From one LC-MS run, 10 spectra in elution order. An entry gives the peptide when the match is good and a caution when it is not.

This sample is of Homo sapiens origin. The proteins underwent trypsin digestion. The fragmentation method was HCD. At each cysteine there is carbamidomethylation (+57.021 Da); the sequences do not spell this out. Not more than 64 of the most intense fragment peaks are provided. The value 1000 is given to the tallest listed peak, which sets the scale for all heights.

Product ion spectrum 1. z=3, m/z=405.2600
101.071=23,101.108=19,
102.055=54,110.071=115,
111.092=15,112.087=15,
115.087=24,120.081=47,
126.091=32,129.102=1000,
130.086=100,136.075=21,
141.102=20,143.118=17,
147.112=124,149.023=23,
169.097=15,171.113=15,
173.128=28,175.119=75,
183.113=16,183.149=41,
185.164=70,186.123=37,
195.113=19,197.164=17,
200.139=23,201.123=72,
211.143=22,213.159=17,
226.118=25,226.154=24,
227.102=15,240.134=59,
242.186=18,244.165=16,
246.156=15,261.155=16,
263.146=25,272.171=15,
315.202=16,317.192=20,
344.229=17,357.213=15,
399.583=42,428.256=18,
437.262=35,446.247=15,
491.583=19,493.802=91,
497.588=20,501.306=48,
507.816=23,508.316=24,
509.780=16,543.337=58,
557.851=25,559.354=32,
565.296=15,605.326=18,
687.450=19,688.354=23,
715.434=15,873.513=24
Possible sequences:
1. KVLGEKGKNIK | confident
Assignments: [(101.11, "a(1)"), (102.06, "immonium E"), (129.10, "y(1)-18"), (130.09, "y(1)-17"), (147.11, "y(1)"), (211.14, "b(2)-17"), (242.19, "y(2)-18"), (344.23, "y(6)^2+"), (357.21, "y(3)-17"), (399.58, "p-17^3+"), (428.26, "y(8)-18^2+"), (437.26, "y(8)^2+"), (493.80, "y(9)^2+"), (543.34, "y(10)^2+"), (559.35, "y(5)"), (687.45, "y(6)"), (873.51, "y(8)")]

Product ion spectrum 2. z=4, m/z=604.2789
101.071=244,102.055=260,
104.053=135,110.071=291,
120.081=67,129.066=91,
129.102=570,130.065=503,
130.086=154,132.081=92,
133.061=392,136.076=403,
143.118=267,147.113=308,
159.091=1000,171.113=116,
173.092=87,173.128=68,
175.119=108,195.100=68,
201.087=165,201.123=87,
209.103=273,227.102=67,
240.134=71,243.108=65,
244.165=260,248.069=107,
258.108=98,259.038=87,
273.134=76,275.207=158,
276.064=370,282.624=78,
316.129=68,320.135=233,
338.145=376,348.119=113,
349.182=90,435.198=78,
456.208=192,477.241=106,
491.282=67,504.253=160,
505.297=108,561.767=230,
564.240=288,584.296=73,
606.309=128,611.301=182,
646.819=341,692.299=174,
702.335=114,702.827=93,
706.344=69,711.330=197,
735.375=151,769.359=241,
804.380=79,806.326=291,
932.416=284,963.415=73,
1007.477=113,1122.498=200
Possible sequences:
1. HAEPEQNWEAVDGSQTETEKK via the M+1 peak | fairly confident
Assignments: [(101.07, "immonium Q"), (102.06, "immonium E"), (110.07, "immonium H"), (129.10, "y(1)-18"), (130.09, "y(1)-17"), (143.12, "int AV-28"), (147.11, "y(1)"), (159.09, "immonium W"), (171.11, "int AV"), (173.09, "int AE-28"), (201.09, "int AE"), (209.10, "b(2)"), (227.10, "int EP"), (243.11, "int QN"), (258.11, "int EQ"), (275.21, "y(2)"), (282.62, "b(5)^2+"), (316.13, "int WE"), (320.14, "b(3)-18"), (338.15, "b(3)"), (435.20, "b(4)"), (504.25, "y(9)^2+"), (505.30, "y(4)"), (561.77, "y(10)^2+"), (564.24, "b(5)"), (611.30, "y(11)^2+"), (646.82, "y(12)^2+"), (692.30, "b(6)"), (702.34, "y(13)-18^2+"), (702.83, "y(13)-17^2+"), (804.38, "y(14)^2+")]

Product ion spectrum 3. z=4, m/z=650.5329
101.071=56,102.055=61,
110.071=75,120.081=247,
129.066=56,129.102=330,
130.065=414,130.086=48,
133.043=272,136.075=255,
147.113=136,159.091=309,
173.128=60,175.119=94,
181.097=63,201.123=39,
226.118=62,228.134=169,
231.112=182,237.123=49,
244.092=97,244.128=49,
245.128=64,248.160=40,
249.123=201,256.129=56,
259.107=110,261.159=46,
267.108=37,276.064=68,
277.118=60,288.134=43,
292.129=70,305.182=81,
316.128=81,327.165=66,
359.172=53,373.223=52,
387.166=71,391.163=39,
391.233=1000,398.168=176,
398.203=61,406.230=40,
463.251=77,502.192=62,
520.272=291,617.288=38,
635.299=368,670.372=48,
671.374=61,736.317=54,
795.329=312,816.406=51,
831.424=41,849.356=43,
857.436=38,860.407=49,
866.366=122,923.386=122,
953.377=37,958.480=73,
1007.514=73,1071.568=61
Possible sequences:
1. EFGADCKYKFENWGACDGGTGTK via the M+1 peak | fairly confident
Assignments: [(101.07, "int GA-28"), (102.06, "a(1)"), (120.08, "immonium F"), (129.07, "int GA"), (129.10, "y(1)-18"), (130.09, "y(1)-17"), (133.04, "immonium C(cam)"), (136.08, "immonium Y"), (147.11, "y(1)"), (159.09, "immonium W"), (244.09, "int EN"), (248.16, "y(2)"), (249.12, "a(2)"), (259.11, "b(2)-18"), (276.06, "int DC"), (277.12, "b(2)"), (305.18, "y(3)"), (316.13, "b(3)-18"), (387.17, "b(4)-18"), (391.16, "int FEN"), (398.17, "y(8)^2+"), (406.23, "y(4)"), (463.25, "y(5)"), (502.19, "b(5)-18"), (520.27, "y(6)"), (617.29, "y(7)-18"), (635.30, "y(7)"), (736.32, "b(12)-18^2+"), (795.33, "y(8)"), (866.37, "y(9)"), (923.39, "y(10)"), (953.38, "b(8)-18")]

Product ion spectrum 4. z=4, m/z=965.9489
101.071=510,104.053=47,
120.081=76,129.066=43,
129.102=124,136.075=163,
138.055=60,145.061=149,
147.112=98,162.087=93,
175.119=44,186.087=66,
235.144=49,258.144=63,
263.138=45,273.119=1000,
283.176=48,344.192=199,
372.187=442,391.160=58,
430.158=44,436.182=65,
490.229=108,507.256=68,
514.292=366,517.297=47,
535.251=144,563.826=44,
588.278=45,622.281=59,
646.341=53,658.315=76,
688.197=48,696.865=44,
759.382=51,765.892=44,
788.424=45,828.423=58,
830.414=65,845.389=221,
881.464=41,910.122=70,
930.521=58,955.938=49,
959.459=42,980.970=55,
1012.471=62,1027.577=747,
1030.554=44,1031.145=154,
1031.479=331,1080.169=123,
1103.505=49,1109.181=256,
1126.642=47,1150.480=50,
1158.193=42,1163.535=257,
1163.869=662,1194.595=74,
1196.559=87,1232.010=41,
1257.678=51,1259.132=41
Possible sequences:
1. SGQVYSFGCNDEGALGRDTSVEGSEMVPGKVELQEK via the M+1 peak | leaning
2. SGQVYSFGCN[+0.9840]DEGALGRDTSVEGSEMVPGKVELQEK | doubtful
Assignments for the first candidate: [(101.07, "immonium Q"), (104.05, "immonium M"), (120.08, "immonium F"), (129.07, "int GA"), (129.10, "y(1)-18"), (136.08, "immonium Y"), (145.06, "b(2)"), (147.11, "y(1)"), (186.09, "int GQ"), (235.14, "int VY-28"), (258.14, "y(2)-18"), (263.14, "int VY"), (273.12, "b(3)"), (283.18, "int PGK"), (344.19, "a(4)"), (372.19, "b(4)"), (507.26, "a(5)"), (514.29, "y(9)^2+"), (517.30, "y(4)"), (535.25, "b(5)"), (563.83, "y(10)^2+"), (622.28, "b(6)"), (646.34, "y(5)"), (765.89, "y(14)^2+"), (830.41, "y(15)^2+"), (930.52, "y(8)"), (1027.58, "y(9)"), (1031.15, "y(29)^3+"), (1031.48, "y(29)^3+ iso1"), (1080.17, "y(30)^3+"), (1109.18, "y(31)^3+"), (1126.64, "y(10)"), (1163.54, "y(32)^3+"), (1163.87, "y(32)^3+ iso1"), (1194.60, "y(22)^2+"), (1196.56, "y(33)^3+"), (1257.68, "y(11)")]

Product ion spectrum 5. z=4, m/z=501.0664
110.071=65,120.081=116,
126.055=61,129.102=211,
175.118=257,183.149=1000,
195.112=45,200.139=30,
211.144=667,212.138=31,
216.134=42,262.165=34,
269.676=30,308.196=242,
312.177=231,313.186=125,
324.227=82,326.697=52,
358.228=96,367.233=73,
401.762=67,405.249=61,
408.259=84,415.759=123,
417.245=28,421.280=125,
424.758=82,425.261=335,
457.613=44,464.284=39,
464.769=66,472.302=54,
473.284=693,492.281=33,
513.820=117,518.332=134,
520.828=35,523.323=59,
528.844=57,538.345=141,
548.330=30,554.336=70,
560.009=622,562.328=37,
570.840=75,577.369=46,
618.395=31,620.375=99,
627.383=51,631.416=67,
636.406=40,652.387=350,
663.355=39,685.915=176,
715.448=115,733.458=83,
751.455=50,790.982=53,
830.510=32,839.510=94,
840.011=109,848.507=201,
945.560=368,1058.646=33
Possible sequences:
1. IPIPPLPSKLPPVNLIHR | confident
Assignments: [(110.07, "immonium H"), (175.12, "y(1)"), (183.15, "a(2)"), (195.11, "int PP"), (211.14, "b(2)"), (216.13, "int SK"), (269.68, "y(4)^2+"), (308.20, "int PIP"), (312.18, "y(2)"), (313.19, "int PSK"), (324.23, "b(3)"), (326.70, "y(5)^2+"), (405.25, "int PIPP"), (421.28, "b(4)"), (424.76, "y(7)^2+"), (425.26, "y(3)"), (457.61, "y(12)^3+"), (464.77, "y(8)-17^2+"), (472.30, "b(9)^2+"), (473.28, "y(8)^2+"), (492.28, "int PPLPS"), (518.33, "b(5)"), (523.32, "int PLPSK"), (528.84, "b(10)^2+"), (538.35, "y(4)"), (560.01, "y(15)^3+"), (577.37, "b(11)^2+"), (620.38, "int PPLPSK"), (631.42, "b(6)"), (636.41, "int PLPSKL"), (652.39, "y(5)"), (685.92, "y(12)^2+"), (733.46, "y(13)-18^2+"), (751.46, "y(6)"), (790.98, "y(14)^2+"), (830.51, "y(15)-18^2+"), (839.51, "y(15)^2+"), (840.01, "y(15)^2+ iso1"), (848.51, "y(7)"), (945.56, "y(8)"), (1058.65, "y(9)")]

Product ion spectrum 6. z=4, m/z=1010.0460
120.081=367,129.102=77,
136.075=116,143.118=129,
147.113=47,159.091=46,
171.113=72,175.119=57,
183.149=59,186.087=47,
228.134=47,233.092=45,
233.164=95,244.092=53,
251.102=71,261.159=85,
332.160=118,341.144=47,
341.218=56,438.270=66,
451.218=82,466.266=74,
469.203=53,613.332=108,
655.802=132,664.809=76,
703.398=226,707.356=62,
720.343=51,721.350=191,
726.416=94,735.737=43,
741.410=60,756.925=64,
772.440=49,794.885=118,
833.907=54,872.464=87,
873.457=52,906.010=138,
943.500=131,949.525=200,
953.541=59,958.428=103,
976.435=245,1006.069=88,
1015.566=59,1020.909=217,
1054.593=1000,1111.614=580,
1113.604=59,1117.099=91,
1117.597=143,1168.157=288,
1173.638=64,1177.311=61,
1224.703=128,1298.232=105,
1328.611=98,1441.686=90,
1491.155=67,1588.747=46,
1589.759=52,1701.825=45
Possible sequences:
1. YSVTGPGADQPPTGIFIINPISGQLSVTKPLDREQIAR via the M+1 peak | fairly confident
Assignments: [(120.08, "immonium F"), (136.08, "immonium Y"), (143.12, "int GI-28"), (171.11, "int GI"), (175.12, "y(1)"), (186.09, "int GQ"), (228.13, "int IN"), (233.09, "b(2)-18"), (233.16, "int IF-28"), (244.09, "int DQ"), (251.10, "b(2)"), (261.16, "int IF"), (332.16, "b(3)-18"), (341.14, "int DQP"), (341.22, "int IIN"), (438.27, "int IINP"), (451.22, "b(4)"), (466.27, "int PPTGI"), (469.20, "int PGADQ"), (613.33, "int PPTGIF"), (703.40, "y(19)^3+"), (741.41, "y(20)^3+"), (756.93, "y(13)^2+"), (772.44, "y(6)"), (906.01, "y(16)^2+"), (949.53, "y(17)^2+"), (958.43, "b(10)-18"), (976.44, "b(10)"), (1006.07, "y(18)^2+"), (1020.91, "y(28)^3+"), (1054.59, "y(19)^2+"), (1111.61, "y(20)^2+"), (1168.16, "y(21)^2+"), (1224.70, "y(22)^2+"), (1298.23, "y(23)^2+"), (1328.61, "b(14)"), (1441.69, "b(15)"), (1588.75, "b(16)"), (1589.76, "b(16) iso1")]

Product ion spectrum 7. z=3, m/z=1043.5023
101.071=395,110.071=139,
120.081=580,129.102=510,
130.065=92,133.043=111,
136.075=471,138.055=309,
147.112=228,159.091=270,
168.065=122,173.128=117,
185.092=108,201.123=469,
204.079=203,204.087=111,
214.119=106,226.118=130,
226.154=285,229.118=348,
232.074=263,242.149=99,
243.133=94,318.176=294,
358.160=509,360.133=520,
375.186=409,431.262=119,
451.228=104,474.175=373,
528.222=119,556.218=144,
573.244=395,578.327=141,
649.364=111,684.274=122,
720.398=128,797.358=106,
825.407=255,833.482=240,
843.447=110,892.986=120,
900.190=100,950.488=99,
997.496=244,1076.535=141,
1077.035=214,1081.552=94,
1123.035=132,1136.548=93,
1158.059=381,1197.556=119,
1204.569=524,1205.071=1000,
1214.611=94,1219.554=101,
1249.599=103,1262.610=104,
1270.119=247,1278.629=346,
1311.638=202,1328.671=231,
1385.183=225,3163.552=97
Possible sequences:
1. CAQNVQLYGTPKPCQYCNIIAAFIGNK | fairly confident
Assignments: [(101.07, "immonium Q"), (120.08, "immonium F"), (129.10, "y(1)-18"), (133.04, "a(1)"), (136.08, "immonium Y"), (147.11, "y(1)"), (204.08, "a(2)"), (214.12, "int NV"), (226.15, "int PK"), (232.07, "b(2)"), (242.15, "int QL"), (318.18, "y(3)"), (360.13, "b(3)"), (431.26, "y(4)"), (474.18, "b(4)"), (556.22, "b(5)-17"), (573.24, "b(5)"), (578.33, "y(5)"), (649.36, "y(6)"), (684.27, "b(6)-17"), (720.40, "y(7)"), (797.36, "b(7)-17"), (833.48, "y(8)"), (997.50, "y(17)^2+"), (1076.54, "y(19)^2+"), (1077.04, "y(19)^2+ iso1"), (1158.06, "y(20)^2+"), (1205.07, "b(20)^2+"), (1214.61, "y(21)^2+"), (1270.12, "y(22)-17^2+"), (1278.63, "y(22)^2+"), (1385.18, "y(24)^2+")]

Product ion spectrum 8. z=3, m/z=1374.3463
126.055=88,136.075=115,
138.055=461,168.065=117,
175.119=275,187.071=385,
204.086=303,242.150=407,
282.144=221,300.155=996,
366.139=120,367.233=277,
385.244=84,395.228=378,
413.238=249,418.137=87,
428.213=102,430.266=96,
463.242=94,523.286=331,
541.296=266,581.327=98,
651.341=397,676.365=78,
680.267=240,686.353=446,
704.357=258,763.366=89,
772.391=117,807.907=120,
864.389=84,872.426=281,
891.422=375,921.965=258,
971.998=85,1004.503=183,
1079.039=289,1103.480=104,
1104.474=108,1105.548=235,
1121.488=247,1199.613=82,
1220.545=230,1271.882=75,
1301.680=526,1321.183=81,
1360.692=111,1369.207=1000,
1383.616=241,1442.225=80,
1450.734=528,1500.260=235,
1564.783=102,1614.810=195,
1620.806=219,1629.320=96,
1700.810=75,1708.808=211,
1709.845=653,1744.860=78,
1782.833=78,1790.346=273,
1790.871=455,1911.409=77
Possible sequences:
1. EGILQYCQEVYPELQITNVVEANQPVTIQNWCKR via the M+1 peak | fairly confident
Assignments: [(136.08, "immonium Y"), (175.12, "y(1)"), (187.07, "b(2)"), (242.15, "int LQ"), (282.14, "b(3)-18"), (300.16, "b(3)"), (385.24, "a(4)"), (395.23, "b(4)-18"), (413.24, "b(4)"), (418.14, "int CQE"), (463.24, "y(3)"), (523.29, "b(5)-18"), (541.30, "b(5)"), (581.33, "int PELQI"), (651.34, "y(10)^2+"), (676.37, "a(6)"), (686.35, "b(6)-18"), (704.36, "b(6)"), (763.37, "y(5)"), (772.39, "y(12)^2+"), (807.91, "y(13)^2+"), (864.39, "b(7)"), (872.43, "y(14)^2+"), (891.42, "y(6)"), (921.97, "y(15)^2+"), (1004.50, "y(7)"), (1079.04, "y(18)^2+"), (1103.48, "b(9)-18"), (1104.47, "b(9)-17"), (1105.55, "y(8)"), (1121.49, "b(9)"), (1199.61, "y(20)^2+"), (1220.55, "b(10)"), (1301.68, "y(10)"), (1360.69, "y(23)-17^2+"), (1369.21, "y(23)^2+"), (1383.62, "b(11)"), (1442.23, "y(24)-17^2+"), (1450.73, "y(24)^2+"), (1500.26, "y(25)^2+"), (1564.78, "y(26)^2+"), (1614.81, "y(13)"), (1708.81, "y(28)^2+"), (1790.35, "y(29)^2+")]

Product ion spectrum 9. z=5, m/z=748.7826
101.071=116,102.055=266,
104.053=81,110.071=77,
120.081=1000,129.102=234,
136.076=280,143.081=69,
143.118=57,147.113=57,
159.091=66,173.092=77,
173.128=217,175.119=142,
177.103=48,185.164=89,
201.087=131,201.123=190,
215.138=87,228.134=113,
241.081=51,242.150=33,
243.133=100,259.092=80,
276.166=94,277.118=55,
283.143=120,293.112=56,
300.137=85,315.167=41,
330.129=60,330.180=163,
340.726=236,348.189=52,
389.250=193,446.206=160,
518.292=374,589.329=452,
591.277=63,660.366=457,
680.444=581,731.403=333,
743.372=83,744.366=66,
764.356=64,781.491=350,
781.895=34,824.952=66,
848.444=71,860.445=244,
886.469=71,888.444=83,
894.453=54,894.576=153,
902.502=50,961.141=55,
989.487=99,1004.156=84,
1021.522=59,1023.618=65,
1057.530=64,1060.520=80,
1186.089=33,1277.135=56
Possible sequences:
1. LSFYETGEIPRKNLDVMKEAMVQAEEAAAEITR | fairly confident
Assignments: [(101.07, "immonium Q"), (102.06, "immonium E"), (104.05, "immonium M"), (120.08, "immonium F"), (136.08, "immonium Y"), (143.08, "int AA"), (173.09, "int EA-28"), (173.13, "a(2)"), (175.12, "y(1)"), (201.09, "int EA"), (201.12, "b(2)"), (215.14, "int IT"), (228.13, "int NL"), (241.08, "int EE-18"), (243.13, "int EI"), (259.09, "int EE"), (276.17, "y(2)"), (293.11, "int YE"), (330.13, "int AEE"), (330.18, "b(3)-18"), (348.19, "b(3)"), (389.25, "y(3)"), (518.29, "y(4)"), (589.33, "y(5)"), (660.37, "y(6)"), (731.40, "y(7)"), (860.45, "y(8)"), (989.49, "y(9)"), (1060.52, "y(10)")]

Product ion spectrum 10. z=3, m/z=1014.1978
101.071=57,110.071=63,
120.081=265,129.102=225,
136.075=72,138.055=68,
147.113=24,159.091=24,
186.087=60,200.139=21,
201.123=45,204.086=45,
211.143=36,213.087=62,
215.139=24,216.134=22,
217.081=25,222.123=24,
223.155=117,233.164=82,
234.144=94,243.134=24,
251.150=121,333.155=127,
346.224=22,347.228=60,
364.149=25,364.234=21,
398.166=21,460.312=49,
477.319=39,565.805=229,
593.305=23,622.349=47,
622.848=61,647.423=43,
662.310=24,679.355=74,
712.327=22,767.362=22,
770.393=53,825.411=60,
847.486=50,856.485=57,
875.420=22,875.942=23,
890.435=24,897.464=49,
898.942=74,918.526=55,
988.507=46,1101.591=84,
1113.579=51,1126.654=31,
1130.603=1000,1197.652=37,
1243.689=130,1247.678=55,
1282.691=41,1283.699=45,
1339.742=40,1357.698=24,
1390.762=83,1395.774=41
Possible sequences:
1. LFKNQEDLLSEFGQFLPDANSSVLLSK via the M+1 peak | fairly confident
Assignments: [(101.07, "immonium Q"), (120.08, "immonium F"), (129.10, "y(1)-18"), (147.11, "y(1)"), (186.09, "int GQ"), (201.12, "int LS"), (211.14, "int LP"), (213.09, "int PD"), (216.13, "y(2)-18"), (217.08, "int SE"), (233.16, "a(2)"), (234.14, "y(2)"), (333.16, "int FGQ"), (347.23, "y(3)"), (364.15, "int SEF"), (398.17, "int PDAN"), (460.31, "y(4)"), (565.81, "y(11)^2+"), (622.35, "y(12)^2+"), (622.85, "y(12)^2+ iso1"), (825.41, "b(14)^2+"), (847.49, "y(8)"), (875.42, "b(7)"), (890.44, "b(15)-17^2+"), (898.94, "b(15)^2+"), (918.53, "y(9)"), (988.51, "b(8)"), (1101.59, "b(9)"), (1113.58, "y(11)-17"), (1130.60, "y(11)"), (1243.69, "y(12)"), (1390.76, "y(13)")]